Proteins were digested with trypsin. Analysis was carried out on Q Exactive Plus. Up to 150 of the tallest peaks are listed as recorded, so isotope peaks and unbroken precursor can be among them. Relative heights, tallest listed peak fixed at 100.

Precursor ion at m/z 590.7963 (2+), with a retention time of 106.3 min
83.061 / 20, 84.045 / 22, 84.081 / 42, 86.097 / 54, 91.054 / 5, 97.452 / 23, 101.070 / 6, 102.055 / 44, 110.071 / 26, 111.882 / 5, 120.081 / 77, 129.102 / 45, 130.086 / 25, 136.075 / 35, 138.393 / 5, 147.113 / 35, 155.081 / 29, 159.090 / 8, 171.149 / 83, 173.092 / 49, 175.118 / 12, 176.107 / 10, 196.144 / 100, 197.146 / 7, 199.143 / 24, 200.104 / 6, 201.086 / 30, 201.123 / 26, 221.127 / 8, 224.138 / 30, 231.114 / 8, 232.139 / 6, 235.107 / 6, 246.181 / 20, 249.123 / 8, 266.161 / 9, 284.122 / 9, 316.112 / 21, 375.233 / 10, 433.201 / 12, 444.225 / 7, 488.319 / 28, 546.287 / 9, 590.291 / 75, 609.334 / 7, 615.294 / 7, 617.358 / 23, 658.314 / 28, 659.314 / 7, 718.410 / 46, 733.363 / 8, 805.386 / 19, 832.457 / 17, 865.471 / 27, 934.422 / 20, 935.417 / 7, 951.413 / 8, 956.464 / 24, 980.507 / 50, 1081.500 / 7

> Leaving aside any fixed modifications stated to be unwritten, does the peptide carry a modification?
No, there is none to report.

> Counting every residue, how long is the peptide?
The peptide has 10 residues.

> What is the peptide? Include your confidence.
AEDFTEILSR [high, 99%]

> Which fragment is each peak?
175.118 y1, 375.233 y3, 488.319 y4, 617.358 y5, 718.410 y6, 865.471 y7, 980.507 y8, 201.086 b2, 316.112 b3, 173.092 a2, 84.045 imm. E-18, 86.097 imm. L/I, 102.055 imm. E, 120.081 imm. F

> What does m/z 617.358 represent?
At m/z 617.358: y5, corresponding to the last 5 residues (EILSR), charge 1+.

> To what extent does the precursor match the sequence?
Computed m/z 590.7959, giving +0.7 ppm error.

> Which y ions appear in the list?
y1, y3, y4, y5, y6, y7 and y8.